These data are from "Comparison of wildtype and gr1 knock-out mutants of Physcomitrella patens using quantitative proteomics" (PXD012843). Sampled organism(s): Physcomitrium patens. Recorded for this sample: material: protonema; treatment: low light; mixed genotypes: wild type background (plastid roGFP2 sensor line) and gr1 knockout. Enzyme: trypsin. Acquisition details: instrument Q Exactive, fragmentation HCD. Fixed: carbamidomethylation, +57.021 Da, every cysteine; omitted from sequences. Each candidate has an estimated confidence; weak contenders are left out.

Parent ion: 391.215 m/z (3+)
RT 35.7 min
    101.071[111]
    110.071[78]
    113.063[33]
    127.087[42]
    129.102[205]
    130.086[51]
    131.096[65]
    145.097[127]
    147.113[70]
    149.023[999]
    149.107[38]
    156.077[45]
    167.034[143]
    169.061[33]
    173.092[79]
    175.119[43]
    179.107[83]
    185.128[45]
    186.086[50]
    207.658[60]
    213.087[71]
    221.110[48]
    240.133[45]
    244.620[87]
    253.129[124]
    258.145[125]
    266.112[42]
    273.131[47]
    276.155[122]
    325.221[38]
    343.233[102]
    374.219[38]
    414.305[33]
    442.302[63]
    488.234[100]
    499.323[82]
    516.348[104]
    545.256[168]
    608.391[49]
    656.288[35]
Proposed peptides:
1) KITVGQGPDEK, probability 0.99
Modified residues: none; Molecular formula: C50H86N14O18; Calculated monoisotopic mass: 1170.6245 Da; Species: Physcomitrium patens; Order not fixed by the main ion series: K1-T3, P8-D9
Assignments:
101.071: imm(Q)
129.102: y1-H2O
130.086: y1-NH3
147.113: y1
244.620: y4 2+
258.145: y2-H2O
273.131: y5 2+
276.155: y2
325.221: b3-H2O
343.233: b3
414.305: a4
442.302: b4
488.234: y4
499.323: b5
545.256: y5
656.288: y6-NH3